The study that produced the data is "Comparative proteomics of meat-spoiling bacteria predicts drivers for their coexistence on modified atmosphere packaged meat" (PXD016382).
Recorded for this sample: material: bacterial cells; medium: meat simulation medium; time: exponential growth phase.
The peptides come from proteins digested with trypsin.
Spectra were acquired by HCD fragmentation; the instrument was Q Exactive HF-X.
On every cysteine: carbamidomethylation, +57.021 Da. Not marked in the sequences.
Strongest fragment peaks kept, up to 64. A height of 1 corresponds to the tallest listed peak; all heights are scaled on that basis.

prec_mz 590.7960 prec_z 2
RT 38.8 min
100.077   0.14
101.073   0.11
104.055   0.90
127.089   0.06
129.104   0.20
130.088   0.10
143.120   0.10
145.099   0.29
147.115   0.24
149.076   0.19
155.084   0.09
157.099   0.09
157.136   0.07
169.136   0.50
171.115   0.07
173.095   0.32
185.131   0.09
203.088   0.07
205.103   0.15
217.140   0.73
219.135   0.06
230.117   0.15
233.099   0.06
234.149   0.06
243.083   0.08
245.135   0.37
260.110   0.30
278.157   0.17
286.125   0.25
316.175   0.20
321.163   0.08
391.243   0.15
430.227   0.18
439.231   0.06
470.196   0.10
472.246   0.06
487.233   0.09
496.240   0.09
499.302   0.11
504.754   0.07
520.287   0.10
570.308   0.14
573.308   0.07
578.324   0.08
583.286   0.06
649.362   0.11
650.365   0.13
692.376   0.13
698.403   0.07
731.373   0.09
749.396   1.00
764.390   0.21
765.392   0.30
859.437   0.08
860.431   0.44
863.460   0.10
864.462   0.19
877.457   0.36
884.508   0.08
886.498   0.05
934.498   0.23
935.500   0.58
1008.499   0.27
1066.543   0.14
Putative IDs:
  ATMQGTAELMK | 0.99
Chemical formula: C48H85N13O17S2 | Monoisotopic mass: 1179.5628 Da | Error: +12.4 ppm | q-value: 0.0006 | Order taken from the database: A1-T2, T6-A7
Identified fragments:
101.073	imm Q
104.055	imm M
129.104	y1-H2O
130.088	y1-NH3
145.099	a2
147.115	y1
155.084	b2-H2O
173.095	b2
205.103	int TM-CO
217.140	int LM-CO
230.117	int GTA
233.099	int TM
245.135	int LM
260.110	int MQ
278.157	y2
286.125	b3-H2O
391.243	y3
430.227	y8-H2O^2+
439.231	y8^2+
496.240	y9-NH3^2+
504.754	y9^2+
520.287	y4
692.376	y6
749.396	y7
860.431	y8-NH3
877.457	y8
1008.499	y9